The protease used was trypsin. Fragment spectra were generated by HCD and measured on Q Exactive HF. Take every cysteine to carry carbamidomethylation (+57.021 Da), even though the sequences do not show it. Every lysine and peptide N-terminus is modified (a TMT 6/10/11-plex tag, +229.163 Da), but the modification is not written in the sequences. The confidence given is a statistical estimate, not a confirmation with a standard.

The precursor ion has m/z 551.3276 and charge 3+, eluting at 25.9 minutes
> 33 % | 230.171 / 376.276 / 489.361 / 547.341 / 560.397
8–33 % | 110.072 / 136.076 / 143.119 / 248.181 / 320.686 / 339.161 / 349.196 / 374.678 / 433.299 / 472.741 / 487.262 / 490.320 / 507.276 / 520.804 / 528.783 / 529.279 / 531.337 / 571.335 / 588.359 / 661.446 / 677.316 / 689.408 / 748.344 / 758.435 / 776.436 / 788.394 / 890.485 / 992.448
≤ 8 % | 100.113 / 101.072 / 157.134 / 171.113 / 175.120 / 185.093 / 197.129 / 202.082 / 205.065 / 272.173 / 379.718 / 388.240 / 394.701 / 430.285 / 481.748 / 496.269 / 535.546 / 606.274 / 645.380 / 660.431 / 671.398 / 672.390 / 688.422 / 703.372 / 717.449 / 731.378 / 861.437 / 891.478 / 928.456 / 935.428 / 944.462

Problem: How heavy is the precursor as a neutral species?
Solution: Neutral mass = 3 × (m/z − 1.00728) = 1650.961 Da.

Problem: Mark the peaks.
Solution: 376.276 = y1+, 489.361 = y2+, 560.397 = y3+, 661.446 = y4+, 430.285 = b2+, 531.337 = b3+, 588.359 = b4+, 689.408 = b5+, 776.436 = b6+, 890.485 = b7+, 671.398 = b5-H2O+, 758.435 = b6-H2O+, 230.171 = cleaved tag

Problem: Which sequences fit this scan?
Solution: VTTGTSNTTAIK - near certain

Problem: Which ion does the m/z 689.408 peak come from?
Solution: Identity of m/z 689.408: b5+ - the first 5 residues (VTTGT), charge 1+.

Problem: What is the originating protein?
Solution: Retinoblastoma-binding protein 5 (Rbbp5, A6IC52), residues 191 to 202.

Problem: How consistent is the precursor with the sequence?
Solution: With a calculated m/z of 551.3259, the error comes to +3.1 ppm.

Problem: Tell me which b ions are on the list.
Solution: b2, b3, b4, b5, b6 and b7.